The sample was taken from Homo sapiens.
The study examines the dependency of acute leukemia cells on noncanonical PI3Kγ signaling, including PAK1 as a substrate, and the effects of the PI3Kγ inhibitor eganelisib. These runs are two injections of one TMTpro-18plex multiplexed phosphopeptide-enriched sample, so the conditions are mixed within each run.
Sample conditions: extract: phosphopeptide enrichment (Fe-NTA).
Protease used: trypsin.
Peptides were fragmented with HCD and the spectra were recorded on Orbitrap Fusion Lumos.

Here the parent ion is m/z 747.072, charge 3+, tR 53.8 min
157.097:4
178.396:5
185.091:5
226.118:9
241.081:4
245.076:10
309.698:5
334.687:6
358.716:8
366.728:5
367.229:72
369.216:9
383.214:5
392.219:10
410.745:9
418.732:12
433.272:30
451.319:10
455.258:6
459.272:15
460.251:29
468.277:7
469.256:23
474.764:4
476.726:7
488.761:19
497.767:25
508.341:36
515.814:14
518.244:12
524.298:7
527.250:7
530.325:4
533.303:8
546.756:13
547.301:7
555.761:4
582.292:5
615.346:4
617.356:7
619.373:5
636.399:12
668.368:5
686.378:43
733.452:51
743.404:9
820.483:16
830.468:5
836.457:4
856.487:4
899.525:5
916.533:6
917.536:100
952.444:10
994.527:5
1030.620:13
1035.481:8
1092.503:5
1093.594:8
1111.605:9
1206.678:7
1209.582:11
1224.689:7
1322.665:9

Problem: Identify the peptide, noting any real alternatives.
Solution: [TMTpro]-GAPSS[Phospho]PATGVLPSPQGK[TMTpro]
Conf.: secure, 98%

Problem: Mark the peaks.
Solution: {"y1": 451.32, "y2": 508.34, "y3": 636.40, "y4": 733.45, "y4++": 367.23, "y5": 820.48, "y5++": 410.75, "y6": 917.54, "y6++": 459.27, "y7": 1030.62, "y7++": 515.81, "b2": 433.27, "b3": 530.33, "b4": 617.36, "b7": 952.44, "b10": 1209.58, "b11": 1322.67, "y3-NH3": 619.37, "y4-NH3++": 358.72, "y6-H2O": 899.53, "b5-H3PO4": 686.38, "b8-H2O": 1035.48, "b9-H2O": 1092.50, "b10-H3PO4": 1111.61, "b11-H3PO4": 1224.69, "int GV": 157.10, "int PS": 185.09, "int PQ": 226.12}

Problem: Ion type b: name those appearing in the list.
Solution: b2, b3, b4, b7, b10 and b11.